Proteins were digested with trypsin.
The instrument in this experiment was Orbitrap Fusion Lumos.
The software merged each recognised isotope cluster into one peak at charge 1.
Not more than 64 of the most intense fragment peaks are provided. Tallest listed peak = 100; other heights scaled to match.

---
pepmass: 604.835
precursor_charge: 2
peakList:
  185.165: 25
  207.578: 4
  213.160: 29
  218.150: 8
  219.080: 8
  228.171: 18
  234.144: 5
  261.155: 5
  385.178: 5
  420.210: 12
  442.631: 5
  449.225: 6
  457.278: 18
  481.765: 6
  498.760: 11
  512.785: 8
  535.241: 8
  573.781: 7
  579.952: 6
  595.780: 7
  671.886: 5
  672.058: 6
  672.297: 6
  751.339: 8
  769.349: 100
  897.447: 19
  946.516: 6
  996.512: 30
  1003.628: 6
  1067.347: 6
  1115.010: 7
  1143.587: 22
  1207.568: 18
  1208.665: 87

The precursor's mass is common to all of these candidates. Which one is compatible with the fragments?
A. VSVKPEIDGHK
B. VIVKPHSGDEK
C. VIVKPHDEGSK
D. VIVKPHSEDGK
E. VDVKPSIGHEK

The answer is VIVKPHDEGSK, option C. Totals of matched b and y ions: 0 for A, 9 for B, 11 for C, 9 for D and 0 for E.

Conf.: very high
Peak annotations:
m/z 185.165: a2+
m/z 213.160: b2+
m/z 228.171: VK internal
m/z 234.144: y2+
m/z 385.178: y7++
m/z 420.210: y4+
m/z 449.225: y8++
m/z 498.760: y9++
m/z 535.241: y5+
m/z 672.297: y6+
m/z 751.339: y7-H2O+
m/z 769.349: y7+
m/z 897.447: y8+
m/z 996.512: y9+
m/z 1208.665: parent+